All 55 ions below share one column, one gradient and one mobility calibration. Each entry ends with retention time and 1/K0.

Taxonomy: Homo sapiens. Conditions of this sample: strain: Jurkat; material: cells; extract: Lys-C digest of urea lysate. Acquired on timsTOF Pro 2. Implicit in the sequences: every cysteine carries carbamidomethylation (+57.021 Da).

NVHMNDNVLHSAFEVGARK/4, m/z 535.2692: 28.3 min, 1/K0 0.797
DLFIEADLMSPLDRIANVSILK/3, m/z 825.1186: 53.7 min, 1/K0 1.024
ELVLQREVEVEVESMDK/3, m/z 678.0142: 41.0 min, 1/K0 0.884
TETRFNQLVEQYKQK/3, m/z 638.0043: 27.0 min, 1/K0 0.885
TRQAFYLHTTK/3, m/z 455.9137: 19.9 min, 1/K0 0.765
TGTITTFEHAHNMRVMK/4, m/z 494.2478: 23.7 min, 1/K0 0.753
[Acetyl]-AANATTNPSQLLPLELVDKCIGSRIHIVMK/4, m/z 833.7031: 47.7 min, 1/K0 1.048
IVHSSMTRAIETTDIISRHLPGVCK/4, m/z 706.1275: 31.9 min, 1/K0 0.907
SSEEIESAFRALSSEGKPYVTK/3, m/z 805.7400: 36.4 min, 1/K0 0.984
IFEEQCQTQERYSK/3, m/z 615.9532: 20.7 min, 1/K0 0.818
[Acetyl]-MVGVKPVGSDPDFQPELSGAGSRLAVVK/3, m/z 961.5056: 38.8 min, 1/K0 1.142
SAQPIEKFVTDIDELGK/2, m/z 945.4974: 41.2 min, 1/K0 1.163
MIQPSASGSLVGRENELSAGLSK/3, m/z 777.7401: 31.6 min, 1/K0 0.937
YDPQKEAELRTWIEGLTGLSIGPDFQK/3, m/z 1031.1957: 49.0 min, 1/K0 1.031
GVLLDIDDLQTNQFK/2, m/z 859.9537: 41.7 min, 1/K0 1.080
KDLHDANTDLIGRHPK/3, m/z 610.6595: 18.0 min, 1/K0 0.841
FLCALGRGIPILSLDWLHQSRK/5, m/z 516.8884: 44.6 min, 1/K0 0.809
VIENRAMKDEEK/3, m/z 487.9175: 14.0 min, 1/K0 0.755
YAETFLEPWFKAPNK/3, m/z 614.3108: 40.2 min, 1/K0 0.863
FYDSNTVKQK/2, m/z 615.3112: 16.9 min, 1/K0 0.922
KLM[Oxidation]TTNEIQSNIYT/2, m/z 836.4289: 27.8 min, 1/K0 1.040
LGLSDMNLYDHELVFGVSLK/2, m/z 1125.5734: 45.8 min, 1/K0 1.258
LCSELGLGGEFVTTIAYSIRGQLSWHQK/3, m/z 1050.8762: 51.5 min, 1/K0 1.171
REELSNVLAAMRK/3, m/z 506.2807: 30.1 min, 1/K0 0.806
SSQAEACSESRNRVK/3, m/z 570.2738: 11.9 min, 1/K0 0.774
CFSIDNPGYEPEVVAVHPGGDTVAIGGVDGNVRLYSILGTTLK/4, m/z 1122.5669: 45.6 min, 1/K0 1.267
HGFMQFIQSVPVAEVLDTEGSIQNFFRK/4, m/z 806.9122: 53.0 min, 1/K0 0.996
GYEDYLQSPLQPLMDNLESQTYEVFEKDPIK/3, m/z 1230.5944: 55.2 min, 1/K0 1.122
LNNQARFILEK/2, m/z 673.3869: 26.8 min, 1/K0 0.946
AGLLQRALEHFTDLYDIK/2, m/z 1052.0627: 46.0 min, 1/K0 1.254
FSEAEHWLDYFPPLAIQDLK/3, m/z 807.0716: 49.7 min, 1/K0 0.978
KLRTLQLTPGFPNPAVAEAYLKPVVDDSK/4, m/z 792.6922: 41.0 min, 1/K0 1.042
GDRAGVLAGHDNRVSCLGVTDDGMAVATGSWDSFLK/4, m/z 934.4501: 40.0 min, 1/K0 1.102
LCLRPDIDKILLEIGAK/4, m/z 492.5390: 44.3 min, 1/K0 0.813
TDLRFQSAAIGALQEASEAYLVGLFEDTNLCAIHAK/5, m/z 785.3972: 56.7 min, 1/K0 0.970
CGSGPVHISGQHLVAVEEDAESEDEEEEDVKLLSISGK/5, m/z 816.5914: 35.4 min, 1/K0 1.059
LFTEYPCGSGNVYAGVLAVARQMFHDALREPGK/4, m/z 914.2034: 52.4 min, 1/K0 1.069
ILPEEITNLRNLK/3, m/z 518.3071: 34.3 min, 1/K0 0.803
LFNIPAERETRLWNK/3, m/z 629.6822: 32.4 min, 1/K0 0.865
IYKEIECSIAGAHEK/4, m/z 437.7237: 24.3 min, 1/K0 0.741
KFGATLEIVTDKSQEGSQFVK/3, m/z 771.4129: 31.2 min, 1/K0 0.961
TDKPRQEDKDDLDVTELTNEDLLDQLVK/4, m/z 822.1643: 40.7 min, 1/K0 0.888
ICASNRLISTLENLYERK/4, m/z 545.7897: 40.4 min, 1/K0 0.775
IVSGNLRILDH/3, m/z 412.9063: 29.1 min, 1/K0 0.729
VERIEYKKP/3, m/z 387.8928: 17.1 min, 1/K0 0.712
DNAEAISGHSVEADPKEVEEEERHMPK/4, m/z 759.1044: 25.7 min, 1/K0 0.990
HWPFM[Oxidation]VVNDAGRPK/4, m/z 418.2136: 28.8 min, 1/K0 0.735
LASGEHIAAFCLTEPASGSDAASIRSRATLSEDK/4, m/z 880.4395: 31.4 min, 1/K0 1.062
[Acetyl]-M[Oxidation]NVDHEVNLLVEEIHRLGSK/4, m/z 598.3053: 46.0 min, 1/K0 0.781
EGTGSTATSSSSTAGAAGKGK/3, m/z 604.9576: 12.0 min, 1/K0 0.855
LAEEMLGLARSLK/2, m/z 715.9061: 36.4 min, 1/K0 1.027
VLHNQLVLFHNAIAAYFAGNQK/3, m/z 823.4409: 42.9 min, 1/K0 1.042
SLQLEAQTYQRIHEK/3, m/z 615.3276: 25.4 min, 1/K0 0.860
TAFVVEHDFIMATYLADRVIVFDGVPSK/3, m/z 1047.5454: 51.6 min, 1/K0 1.169
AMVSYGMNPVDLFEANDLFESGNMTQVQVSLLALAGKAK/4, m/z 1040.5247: 56.1 min, 1/K0 1.210